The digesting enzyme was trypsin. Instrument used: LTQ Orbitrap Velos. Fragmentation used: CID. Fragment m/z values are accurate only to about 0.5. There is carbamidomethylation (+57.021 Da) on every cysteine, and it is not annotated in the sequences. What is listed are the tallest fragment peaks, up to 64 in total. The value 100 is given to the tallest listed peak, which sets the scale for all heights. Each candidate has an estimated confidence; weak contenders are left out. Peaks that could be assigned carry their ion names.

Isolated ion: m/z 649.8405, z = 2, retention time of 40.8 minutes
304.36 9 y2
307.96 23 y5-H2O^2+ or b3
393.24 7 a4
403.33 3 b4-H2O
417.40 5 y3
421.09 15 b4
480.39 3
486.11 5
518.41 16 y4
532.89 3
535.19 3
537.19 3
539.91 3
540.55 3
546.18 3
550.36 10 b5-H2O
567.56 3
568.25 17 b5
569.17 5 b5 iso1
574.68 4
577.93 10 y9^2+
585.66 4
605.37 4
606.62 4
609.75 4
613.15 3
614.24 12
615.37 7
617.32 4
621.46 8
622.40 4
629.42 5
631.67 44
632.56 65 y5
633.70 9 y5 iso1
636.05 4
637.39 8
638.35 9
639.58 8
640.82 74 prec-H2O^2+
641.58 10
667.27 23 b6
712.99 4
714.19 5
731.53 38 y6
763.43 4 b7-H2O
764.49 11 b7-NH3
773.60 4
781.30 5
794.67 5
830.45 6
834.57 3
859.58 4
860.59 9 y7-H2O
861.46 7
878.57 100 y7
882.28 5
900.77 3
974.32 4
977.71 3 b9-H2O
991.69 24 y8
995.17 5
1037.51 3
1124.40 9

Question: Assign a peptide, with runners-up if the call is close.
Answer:
1. SGYIFVNTIER (firm, 99%)

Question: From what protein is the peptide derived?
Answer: Uncharacterized protein (HYQ45_002152, A0A8I3AVZ4), residues 490 to 500 (other genes whose proteins hold it: 4).

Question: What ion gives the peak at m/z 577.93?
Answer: mz=577.93; ion=y9^2+; description=the last 9 residues (YIFVNTIER), charge 2+

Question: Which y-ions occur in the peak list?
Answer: y2, y3, y4, y5, y6, y7, y8 and y9.